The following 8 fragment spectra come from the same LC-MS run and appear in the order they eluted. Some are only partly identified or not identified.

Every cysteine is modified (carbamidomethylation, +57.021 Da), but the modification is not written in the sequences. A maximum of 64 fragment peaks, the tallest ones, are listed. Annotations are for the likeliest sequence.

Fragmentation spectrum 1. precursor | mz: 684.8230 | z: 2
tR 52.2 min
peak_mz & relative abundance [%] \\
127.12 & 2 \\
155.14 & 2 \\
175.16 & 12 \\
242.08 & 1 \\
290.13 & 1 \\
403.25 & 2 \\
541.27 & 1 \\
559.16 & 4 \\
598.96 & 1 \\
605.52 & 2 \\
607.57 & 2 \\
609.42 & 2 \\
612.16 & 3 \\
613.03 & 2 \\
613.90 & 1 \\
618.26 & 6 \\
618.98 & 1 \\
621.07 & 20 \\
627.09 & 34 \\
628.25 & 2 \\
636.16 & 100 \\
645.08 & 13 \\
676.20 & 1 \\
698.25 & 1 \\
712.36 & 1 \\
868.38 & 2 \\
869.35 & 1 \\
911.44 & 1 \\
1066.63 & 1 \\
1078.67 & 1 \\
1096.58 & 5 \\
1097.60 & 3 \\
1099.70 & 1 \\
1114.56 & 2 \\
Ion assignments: 175.16 is y1 +R, 868.38 is b9-H3PO4, 1096.58 is b11-H3PO4, 636.16 is precursor-H3PO4(2+), 869.35 is b9-H3PO4 13C, 1097.60 is b11-H3PO4 13C
Suggested sequence: GPSTNVRSS[Phospho]LDR 50%; or GPSTNVRS[Phospho]SLDR 45%
Neutral mass: 1367.631 Da

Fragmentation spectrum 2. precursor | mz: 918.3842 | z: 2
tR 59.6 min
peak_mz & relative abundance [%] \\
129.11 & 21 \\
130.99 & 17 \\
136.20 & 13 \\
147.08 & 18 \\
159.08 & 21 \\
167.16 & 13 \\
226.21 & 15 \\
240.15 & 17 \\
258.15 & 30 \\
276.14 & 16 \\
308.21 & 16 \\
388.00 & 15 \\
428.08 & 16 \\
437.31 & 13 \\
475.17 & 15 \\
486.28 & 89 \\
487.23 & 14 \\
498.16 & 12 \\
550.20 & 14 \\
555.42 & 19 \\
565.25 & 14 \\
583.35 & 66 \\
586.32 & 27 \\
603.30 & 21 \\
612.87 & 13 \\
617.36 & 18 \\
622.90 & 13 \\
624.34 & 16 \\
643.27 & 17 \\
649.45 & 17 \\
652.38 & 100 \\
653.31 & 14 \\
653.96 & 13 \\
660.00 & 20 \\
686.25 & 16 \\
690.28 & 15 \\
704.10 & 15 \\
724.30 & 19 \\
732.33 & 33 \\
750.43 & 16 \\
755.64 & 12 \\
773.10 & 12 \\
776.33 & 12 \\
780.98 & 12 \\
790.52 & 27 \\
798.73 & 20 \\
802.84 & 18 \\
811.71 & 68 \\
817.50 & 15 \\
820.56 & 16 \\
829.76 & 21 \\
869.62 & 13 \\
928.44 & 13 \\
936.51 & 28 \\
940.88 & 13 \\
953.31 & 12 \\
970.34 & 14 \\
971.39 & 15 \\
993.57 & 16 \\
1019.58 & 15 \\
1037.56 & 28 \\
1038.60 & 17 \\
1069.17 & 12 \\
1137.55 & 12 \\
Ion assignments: 147.08 is y1 +K, 276.14 is y2 +E, 486.28 is y4 +PL, 750.43 is y6 +PS[Phospho], 617.36 is y10(2+), 159.08 is b2 +SA, 475.17 is b5 +SDN, 603.30 is b6 +K, 129.11 is y1-H2O, 258.15 is y2-H2O, 555.42 is y5-H3PO4, 652.38 is y6-H3PO4, 586.32 is b6-NH3, 686.25 is b7-H2O, 583.35 is b11-H2O(2+), 130.99 is a2, 869.62 is precursor-H3PO4(2+), 487.23 is y4 13C
Suggested sequence: SASDNKTS[Phospho]TNPS[Phospho]PLEK 60%; or SASDNKTST[Phospho]NPS[Phospho]PLEK 20%; or SASDNKT[Phospho]STNPS[Phospho]PLEK 15%
Neutral mass: 1834.754 Da

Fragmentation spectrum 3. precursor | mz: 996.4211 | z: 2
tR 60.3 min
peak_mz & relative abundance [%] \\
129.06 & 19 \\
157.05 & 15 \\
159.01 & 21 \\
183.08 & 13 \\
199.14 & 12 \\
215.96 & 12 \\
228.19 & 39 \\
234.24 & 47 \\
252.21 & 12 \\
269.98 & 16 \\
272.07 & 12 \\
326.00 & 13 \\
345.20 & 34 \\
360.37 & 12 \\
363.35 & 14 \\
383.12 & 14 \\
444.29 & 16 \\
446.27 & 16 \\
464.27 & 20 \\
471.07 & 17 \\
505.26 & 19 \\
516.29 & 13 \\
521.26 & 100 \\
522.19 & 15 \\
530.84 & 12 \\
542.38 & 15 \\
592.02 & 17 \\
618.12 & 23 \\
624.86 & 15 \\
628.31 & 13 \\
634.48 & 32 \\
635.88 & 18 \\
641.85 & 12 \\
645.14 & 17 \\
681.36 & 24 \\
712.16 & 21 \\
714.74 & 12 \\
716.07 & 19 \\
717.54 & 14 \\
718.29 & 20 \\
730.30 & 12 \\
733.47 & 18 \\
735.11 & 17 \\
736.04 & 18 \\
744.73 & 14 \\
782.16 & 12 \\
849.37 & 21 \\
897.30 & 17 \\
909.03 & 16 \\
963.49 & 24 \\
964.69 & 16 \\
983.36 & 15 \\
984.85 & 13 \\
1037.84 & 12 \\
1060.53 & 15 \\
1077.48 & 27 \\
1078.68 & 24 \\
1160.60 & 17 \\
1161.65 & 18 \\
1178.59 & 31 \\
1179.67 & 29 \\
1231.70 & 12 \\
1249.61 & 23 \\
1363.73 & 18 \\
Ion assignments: 234.24 is y2 +SK, 363.35 is y3 +E, 464.27 is y4 +T, 521.26 is y5 +G, 634.48 is y6 +L, 849.37 is y8 +NT, 963.49 is y9 +N, 1077.48 is y10 +N, 1178.59 is y11 +T, 1249.61 is y12 +A, 1363.73 is y13 +N, 129.06 is y1-H2O, 345.20 is y3-H2O, 446.27 is y4-H2O, 1060.53 is y10-NH3, 1160.60 is y11-H2O, 157.05 is b2-H2O, 228.19 is b3-H2O, 444.29 is b5-H3PO4, 897.30 is b9-H2O, 522.19 is y5 13C, 964.69 is y9 13C
Suggested sequence: SSAES[Phospho]SNATNNNTLGTESK 50%; or SSAESS[Phospho]NATNNNTLGTESK 20%; or SS[Phospho]AESSNATNNNTLGTESK 20%; or S[Phospho]SAESSNATNNNTLGTESK 10%
Neutral mass: 1990.828 Da

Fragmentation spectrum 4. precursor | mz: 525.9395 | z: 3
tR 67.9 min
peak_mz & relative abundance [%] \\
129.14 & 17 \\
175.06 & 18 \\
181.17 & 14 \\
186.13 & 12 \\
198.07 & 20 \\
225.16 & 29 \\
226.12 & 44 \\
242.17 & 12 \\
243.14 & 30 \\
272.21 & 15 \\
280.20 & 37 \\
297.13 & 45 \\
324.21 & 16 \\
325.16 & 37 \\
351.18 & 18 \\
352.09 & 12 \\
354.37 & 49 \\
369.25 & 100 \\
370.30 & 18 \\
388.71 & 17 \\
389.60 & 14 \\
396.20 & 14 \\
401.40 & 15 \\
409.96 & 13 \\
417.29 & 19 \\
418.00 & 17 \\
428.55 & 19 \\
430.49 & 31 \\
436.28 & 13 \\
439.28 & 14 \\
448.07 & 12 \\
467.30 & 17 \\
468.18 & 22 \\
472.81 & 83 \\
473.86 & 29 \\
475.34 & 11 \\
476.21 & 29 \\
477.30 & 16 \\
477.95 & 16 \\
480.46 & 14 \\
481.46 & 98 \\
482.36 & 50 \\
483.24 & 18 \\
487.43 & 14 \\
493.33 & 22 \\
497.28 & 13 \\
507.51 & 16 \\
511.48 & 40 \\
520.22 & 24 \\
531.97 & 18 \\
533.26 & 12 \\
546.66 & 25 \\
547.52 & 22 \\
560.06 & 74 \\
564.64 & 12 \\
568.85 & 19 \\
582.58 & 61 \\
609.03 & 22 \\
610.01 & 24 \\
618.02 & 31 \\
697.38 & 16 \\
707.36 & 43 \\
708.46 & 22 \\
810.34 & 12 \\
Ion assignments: 175.06 is y1 +R, 272.21 is y2 +P, 369.25 is y3 +P, 482.36 is y4 +L, 707.36 is y6 +PK, 354.37 is y6(2+), 531.97 is y9(2+) +STS[Phospho], 582.58 is y10(2+) +T, 618.02 is y11(2+) +A, 243.14 is b2 +QN, 351.18 is y3-H2O, 568.85 is y11-H3PO4(2+), 225.16 is b2-H2O, 226.12 is b2-NH3, 324.21 is b3-H2O, 396.20 is b4-NH3, 497.28 is b5-NH3, 493.33 is precursor-H3PO4(3+), 520.22 is precursor-H2O(3+), 370.30 is y3 13C, 483.24 is y4 13C, 708.46 is y6 13C
Suggested sequence: QNVATSTS[Phospho]PKLPPR 80%; or QNVATST[Phospho]SPKLPPR 10%; or QNVATS[Phospho]TSPKLPPR 5%
Neutral mass: 1574.797 Da

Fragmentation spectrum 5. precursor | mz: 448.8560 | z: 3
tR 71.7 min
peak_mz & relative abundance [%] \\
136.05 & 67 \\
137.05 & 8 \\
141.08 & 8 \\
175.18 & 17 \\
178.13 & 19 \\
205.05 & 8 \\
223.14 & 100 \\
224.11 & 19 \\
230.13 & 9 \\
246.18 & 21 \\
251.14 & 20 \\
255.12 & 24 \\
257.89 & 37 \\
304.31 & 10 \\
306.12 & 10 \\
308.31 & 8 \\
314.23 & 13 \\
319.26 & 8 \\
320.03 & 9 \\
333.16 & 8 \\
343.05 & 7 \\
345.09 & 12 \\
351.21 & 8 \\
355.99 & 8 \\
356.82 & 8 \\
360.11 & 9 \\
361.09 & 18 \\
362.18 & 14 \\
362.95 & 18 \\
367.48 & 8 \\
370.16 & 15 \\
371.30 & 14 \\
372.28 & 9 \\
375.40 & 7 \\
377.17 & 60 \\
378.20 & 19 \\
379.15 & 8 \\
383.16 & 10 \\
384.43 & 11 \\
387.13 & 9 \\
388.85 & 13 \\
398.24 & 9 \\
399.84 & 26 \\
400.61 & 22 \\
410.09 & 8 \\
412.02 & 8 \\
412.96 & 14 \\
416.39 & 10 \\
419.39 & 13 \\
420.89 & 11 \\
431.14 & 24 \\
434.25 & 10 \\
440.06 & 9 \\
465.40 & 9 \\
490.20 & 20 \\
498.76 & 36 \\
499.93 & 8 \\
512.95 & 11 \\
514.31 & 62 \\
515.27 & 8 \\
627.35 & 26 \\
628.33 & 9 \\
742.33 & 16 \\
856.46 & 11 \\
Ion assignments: 175.18 is y1 +R, 246.18 is y2 +A, 377.17 is y3 +M, 514.31 is y4 +H, 257.89 is y4(2+), 627.35 is y5 +L, 314.23 is y5(2+), 742.33 is y6 +D, 856.46 is y7 +N, 251.14 is b2 +SY, 498.76 is y9-H3PO4(2+), 223.14 is a2, 136.05 is immonium Y, 378.20 is y3 13C, 515.27 is y4 13C, 628.33 is y5 13C
Suggested sequence: SYS[Phospho]ANDLHMAR 95%
Bond coverage: 8 of 10; Neutral mass: 1343.546 Da

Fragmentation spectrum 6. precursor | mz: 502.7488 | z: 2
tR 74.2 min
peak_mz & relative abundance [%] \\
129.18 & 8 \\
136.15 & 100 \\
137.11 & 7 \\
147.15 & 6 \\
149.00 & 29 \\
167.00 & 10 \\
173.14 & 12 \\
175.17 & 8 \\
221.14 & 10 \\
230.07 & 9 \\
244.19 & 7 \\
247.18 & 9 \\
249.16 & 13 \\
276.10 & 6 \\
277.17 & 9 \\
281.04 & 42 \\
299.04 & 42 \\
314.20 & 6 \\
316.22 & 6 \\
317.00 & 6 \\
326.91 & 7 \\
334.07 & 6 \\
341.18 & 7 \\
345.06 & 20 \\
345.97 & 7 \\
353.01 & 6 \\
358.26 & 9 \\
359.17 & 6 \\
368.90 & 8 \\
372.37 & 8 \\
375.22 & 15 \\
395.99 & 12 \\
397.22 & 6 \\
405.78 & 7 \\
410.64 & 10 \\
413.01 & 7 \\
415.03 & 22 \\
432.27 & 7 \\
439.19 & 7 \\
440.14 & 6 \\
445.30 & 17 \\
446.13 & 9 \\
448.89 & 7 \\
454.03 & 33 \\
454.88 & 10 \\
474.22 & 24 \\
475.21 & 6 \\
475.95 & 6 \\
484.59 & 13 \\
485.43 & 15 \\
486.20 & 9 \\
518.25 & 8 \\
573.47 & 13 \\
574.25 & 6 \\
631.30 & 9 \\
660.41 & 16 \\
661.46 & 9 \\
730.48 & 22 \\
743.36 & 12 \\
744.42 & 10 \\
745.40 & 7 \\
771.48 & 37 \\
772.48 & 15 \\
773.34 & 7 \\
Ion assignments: 175.17 is y1 +R, 276.10 is y2 +T, 375.22 is y3 +V, 474.22 is y4 +V, 573.47 is y5 +V, 660.41 is y6 +S, 345.06 is b2 +YT[Phospho], 743.36 is y7-H3PO4, 372.37 is y7-H3PO4(2+), 247.18 is b2-H3PO4, 334.07 is b3-H3PO4, 631.30 is b6-H3PO4, 454.03 is precursor-H3PO4(2+), 475.21 is y4 13C, 661.46 is y6 13C
Suggested sequence: YT[Phospho]SVVVTR 98%
Bond coverage: 6 of 7; Neutral mass: 1003.483 Da

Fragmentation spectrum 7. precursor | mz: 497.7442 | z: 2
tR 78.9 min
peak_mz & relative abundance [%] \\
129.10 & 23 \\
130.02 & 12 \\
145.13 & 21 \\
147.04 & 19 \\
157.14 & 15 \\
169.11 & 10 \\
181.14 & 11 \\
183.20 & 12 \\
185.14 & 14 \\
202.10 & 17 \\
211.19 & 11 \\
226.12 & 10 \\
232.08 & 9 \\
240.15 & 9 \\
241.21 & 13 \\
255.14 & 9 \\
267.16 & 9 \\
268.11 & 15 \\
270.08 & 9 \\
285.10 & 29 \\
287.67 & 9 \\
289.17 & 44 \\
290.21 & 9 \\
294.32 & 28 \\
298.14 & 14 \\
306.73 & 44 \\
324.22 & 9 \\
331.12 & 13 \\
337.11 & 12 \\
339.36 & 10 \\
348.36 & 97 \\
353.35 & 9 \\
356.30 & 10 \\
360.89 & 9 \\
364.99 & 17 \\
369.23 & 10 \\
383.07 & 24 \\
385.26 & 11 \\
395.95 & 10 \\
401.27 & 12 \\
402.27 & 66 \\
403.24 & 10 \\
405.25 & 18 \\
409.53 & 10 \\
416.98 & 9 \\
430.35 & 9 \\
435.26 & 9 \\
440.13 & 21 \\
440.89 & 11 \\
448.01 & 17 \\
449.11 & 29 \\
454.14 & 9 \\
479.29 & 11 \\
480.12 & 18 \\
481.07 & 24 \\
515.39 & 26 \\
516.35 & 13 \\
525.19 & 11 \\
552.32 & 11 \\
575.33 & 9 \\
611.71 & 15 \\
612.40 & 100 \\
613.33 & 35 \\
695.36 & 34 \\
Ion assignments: 232.08 is y2 +GR, 289.17 is y3 +G, 402.27 is y4 +L, 515.39 is y5 +L, 612.40 is y6 +P, 306.73 is y6(2+), 202.10 is b2 +SN, 383.07 is b3 +T[Phospho], 480.12 is b4 +P, 157.14 is y1-H2O, 385.26 is y4-NH3, 695.36 is y7-H3PO4, 348.36 is y7-H3PO4(2+), 185.14 is b2-NH3, 285.10 is b3-H3PO4, 403.24 is y4 13C, 613.33 is y6 13C
Suggested sequence: SNT[Phospho]PLLGGR 99%
Bond coverage: 6 of 8; Neutral mass: 993.474 Da

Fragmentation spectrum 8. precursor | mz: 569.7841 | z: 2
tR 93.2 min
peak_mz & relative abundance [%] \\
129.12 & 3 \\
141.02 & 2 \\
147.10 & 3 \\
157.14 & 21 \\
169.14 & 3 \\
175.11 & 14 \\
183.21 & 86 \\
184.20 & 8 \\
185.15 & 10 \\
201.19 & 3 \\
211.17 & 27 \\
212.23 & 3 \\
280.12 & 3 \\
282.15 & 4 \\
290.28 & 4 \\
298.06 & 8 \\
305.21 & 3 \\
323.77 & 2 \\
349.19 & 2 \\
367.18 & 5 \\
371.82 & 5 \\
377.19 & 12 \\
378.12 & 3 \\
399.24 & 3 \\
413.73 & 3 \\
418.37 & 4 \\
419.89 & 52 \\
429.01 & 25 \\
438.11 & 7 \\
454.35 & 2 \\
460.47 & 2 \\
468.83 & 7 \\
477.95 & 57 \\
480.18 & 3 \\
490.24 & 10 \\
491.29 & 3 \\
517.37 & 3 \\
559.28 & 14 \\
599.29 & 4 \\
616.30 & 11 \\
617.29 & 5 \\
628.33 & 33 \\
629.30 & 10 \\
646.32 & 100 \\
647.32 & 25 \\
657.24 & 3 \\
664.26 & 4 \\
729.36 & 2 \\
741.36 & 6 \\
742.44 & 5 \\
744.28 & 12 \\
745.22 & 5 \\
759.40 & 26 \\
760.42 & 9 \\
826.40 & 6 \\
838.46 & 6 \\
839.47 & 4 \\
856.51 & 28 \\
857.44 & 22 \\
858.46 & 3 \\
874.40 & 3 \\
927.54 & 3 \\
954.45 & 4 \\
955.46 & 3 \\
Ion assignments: 175.11 is y1 +R, 290.28 is y2 +D, 377.19 is y3 +S, 490.24 is y4 +L, 657.24 is y5 +S[Phospho], 744.28 is y6 +S, 954.45 is y8 +PI, 477.95 is y8(2+), 185.15 is b2 +LA, 282.15 is b3 +P, 559.28 is y5-H3PO4, 280.12 is y5-H3PO4(2+), 646.32 is y6-H3PO4, 759.40 is y7-H3PO4, 856.51 is y8-H3PO4, 927.54 is y9-H3PO4, 664.26 is b7-H3PO4, 367.18 is a4, 454.35 is a5, 157.14 is a2 or y1-H2O, 429.01 is y8-H3PO4(2+) or y7(2+), 378.12 is y3 13C, 491.29 is y4 13C, 647.32 is y6-H3PO4 13C, 745.22 is y6 13C, 760.42 is y7-H3PO4 13C, 955.46 is y8 13C
Suggested sequence: LAPISS[Phospho]LSDR 98%
Bond coverage: 8 of 9; Neutral mass: 1137.554 Da

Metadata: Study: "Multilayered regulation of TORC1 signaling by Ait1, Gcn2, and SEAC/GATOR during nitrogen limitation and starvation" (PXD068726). The sample under study is from Saccharomyces cerevisiae. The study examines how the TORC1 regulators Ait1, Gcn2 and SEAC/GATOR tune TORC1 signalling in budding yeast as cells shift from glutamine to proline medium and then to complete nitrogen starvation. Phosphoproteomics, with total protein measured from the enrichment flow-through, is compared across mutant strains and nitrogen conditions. The sample was digested using trypsin. The instrument used was Orbitrap Fusion Lumos. The fragment scans are low resolution (about ±0.5 m/z).